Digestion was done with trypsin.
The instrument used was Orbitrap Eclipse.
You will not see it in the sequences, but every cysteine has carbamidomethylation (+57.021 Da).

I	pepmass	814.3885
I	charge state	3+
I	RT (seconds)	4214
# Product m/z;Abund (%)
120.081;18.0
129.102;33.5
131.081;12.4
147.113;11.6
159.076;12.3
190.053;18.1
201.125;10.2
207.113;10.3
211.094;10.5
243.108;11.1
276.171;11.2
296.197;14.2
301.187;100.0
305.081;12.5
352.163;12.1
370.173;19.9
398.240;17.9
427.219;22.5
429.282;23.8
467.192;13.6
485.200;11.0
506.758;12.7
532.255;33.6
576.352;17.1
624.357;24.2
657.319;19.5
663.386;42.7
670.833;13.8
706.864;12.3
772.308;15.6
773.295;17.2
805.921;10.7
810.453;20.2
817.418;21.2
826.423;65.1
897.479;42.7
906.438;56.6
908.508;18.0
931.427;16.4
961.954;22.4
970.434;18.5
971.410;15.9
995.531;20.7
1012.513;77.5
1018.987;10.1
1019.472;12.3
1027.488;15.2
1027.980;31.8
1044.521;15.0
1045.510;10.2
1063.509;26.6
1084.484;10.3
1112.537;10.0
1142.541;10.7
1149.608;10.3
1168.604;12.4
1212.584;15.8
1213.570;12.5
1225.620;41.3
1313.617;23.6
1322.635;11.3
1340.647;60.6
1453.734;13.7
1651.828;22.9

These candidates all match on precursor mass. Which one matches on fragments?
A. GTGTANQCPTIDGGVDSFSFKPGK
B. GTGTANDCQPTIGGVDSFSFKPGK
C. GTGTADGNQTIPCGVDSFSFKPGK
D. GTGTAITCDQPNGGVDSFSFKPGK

It's A: GTGTANQCPTIDGGVDSFSFKPGK.

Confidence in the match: very strong, 99%
Assigned peaks: [(120.081, "immonium F"), (129.102, "y1-H2O"), (131.081, "a2"), (147.113, "y1"), (159.076, "b2"), (243.108, "int(NQ)"), (276.171, "int(FK)"), (301.187, "y3"), (370.173, "b5-H2O"), (427.219, "int(PTID)"), (429.282, "y4"), (485.200, "b6-NH3"), (506.758, "y9^2"), (576.352, "y5"), (663.386, "y6"), (670.833, "y13^2"), (772.308, "b8-H2O"), (773.295, "b8-NH3"), (810.453, "y7"), (817.418, "y16-H2O^2"), (826.423, "y16^2"), (897.479, "y8"), (906.438, "y17^2"), (961.954, "y18-NH3^2"), (1012.513, "y9"), (1018.987, "y19-NH3^2"), (1027.488, "y19^2"), (1084.484, "b11-NH3"), (1168.604, "y11"), (1225.620, "y12"), (1322.635, "y13-H2O"), (1340.647, "y13"), (1453.734, "y14"), (1651.828, "y16")]